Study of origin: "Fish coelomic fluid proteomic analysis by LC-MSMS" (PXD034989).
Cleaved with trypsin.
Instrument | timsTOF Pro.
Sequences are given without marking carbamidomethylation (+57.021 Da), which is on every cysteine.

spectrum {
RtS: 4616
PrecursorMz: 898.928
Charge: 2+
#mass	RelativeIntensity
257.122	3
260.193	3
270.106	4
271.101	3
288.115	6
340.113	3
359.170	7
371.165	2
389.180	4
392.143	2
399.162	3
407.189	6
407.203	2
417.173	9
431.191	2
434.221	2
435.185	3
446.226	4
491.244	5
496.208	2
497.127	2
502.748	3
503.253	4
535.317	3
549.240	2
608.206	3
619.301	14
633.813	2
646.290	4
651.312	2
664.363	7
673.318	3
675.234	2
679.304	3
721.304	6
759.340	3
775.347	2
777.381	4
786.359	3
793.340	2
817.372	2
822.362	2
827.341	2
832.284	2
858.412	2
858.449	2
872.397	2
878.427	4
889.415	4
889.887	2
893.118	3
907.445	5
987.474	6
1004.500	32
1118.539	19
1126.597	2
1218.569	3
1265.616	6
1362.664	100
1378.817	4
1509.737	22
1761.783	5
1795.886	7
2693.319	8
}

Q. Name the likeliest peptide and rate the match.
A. EASFPFNPNEEFQIK
Match confidence: 0.99

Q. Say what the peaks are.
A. y2 = 260.193, b3-18 = 270.106, b3 = 288.115, internal PFN = 359.170, a4 = 407.189, b4-18 = 417.173, b4 = 435.185, y8^2 = 502.748, y4 = 535.317, a6 = 651.312, y5 = 664.363, y11-17^2 = 673.318, b6 = 679.304, b7-18 = 775.347, b7 = 793.340, b8-18 = 872.397, y7 = 907.445, y8-17 = 987.474, y8 = 1004.500, y9 = 1118.539, y10 = 1265.616, y11 = 1362.664, y12 = 1509.737

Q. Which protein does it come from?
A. Galectin (A0A8C1QLD6, Cyprinus carpio), residues 105 to 119 (shared; other genes: 3).

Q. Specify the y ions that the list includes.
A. y2, y4, y5, y7, y8, y9, y10, y11 and y12.

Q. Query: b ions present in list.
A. b3, b4, b6 and b7.

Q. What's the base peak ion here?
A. Peak at m/z 1362.664, assigned y11: the last 11 residues (PFNPNEEFQIK), charge 1+.